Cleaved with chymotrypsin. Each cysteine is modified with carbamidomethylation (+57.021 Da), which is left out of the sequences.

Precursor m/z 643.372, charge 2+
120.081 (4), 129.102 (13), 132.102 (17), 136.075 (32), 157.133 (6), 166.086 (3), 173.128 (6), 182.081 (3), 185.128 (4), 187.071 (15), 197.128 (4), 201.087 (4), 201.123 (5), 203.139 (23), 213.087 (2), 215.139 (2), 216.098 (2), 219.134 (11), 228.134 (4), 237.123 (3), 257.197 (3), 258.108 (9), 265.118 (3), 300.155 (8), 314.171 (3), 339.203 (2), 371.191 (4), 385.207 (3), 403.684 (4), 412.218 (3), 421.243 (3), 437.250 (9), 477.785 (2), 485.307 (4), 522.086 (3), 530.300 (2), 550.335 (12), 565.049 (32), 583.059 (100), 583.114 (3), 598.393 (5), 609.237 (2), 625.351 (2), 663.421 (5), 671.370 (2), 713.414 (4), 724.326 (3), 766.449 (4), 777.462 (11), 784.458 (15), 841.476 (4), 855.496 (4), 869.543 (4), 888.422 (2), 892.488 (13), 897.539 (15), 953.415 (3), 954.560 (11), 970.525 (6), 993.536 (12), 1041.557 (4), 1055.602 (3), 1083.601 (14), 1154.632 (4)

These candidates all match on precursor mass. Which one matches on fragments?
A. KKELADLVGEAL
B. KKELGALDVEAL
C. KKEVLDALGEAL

C fits best.

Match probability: 0.99
Assigned peaks:
  132.102 y1
  185.128 y2-18
  203.139 y2
  257.197 b2
  258.108 internal GEA
  300.155 internal LDA
  314.171 y3-18
  371.191 y4-18
  477.785 b9^2
  485.307 b4
  598.393 b5
  713.414 b6
  766.449 b7-18
  784.458 b7
  869.543 a8
  897.539 b8
  954.560 b9
  1055.602 a10
  1083.601 b10
  1154.632 b11